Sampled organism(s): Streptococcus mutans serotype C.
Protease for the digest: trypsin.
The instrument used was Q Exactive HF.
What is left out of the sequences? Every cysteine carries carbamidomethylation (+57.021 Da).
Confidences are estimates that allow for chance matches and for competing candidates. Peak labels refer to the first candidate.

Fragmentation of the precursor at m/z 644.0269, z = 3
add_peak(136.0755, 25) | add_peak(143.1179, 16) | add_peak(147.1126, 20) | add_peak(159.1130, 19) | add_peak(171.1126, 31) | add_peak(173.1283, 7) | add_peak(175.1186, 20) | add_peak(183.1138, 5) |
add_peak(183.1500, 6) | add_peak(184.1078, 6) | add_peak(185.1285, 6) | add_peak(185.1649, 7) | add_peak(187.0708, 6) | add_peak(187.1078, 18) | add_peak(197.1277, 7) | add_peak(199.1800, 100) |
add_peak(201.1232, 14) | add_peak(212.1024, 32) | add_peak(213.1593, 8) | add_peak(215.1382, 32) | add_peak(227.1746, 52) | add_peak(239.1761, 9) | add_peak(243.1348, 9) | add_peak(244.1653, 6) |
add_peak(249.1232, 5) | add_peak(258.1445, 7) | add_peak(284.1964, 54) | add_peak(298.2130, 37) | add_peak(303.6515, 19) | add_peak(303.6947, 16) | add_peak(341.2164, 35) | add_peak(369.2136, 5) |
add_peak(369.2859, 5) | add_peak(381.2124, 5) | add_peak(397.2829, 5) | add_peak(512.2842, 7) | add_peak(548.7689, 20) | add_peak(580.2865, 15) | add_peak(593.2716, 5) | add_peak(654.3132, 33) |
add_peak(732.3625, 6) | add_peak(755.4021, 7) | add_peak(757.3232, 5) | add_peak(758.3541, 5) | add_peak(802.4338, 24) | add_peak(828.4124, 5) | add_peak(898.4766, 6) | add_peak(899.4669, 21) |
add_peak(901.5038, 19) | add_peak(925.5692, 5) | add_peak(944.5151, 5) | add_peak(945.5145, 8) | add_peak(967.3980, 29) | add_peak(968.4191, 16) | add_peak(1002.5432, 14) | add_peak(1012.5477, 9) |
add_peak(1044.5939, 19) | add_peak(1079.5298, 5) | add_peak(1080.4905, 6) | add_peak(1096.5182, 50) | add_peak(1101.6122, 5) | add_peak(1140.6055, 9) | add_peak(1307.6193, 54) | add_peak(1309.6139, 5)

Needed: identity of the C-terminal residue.
Lysine (K).

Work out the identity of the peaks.
147.1126 is y1 +K, 244.1653 is y2 +P, 341.2164 is y3 +P, 171.1126 is y3²⁺, 512.2842 is y5 +GN, 755.4021 is y7 +KD, 1096.5182 is y10 +PED, 548.7689 is y10²⁺, 1307.6193 is y12 +PN, 654.3132 is y12²⁺, 227.1746 is b2 +II, 298.2130 is b3 +A, 397.2829 is b4 +V, 199.1800 is a2, 369.2859 is a4, 184.1078 is PN-CO internal, 185.1285 is IA internal, 185.1649 is VL-CO internal, 212.1024 is PN internal, 213.1593 is VL internal, 284.1964 is IAV internal

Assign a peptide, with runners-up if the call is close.
IIAVLIPNPEDKDGNPPK
Estimated probability: 0.99

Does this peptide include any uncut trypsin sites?
Uncut after K12; total 1.

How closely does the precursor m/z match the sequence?
theoretical_mz=644.0263; error=+0.9 ppm.

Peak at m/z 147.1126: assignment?
The peak at m/z 147.1126 is assigned to y1, which represents the last residue (K), charge 1+.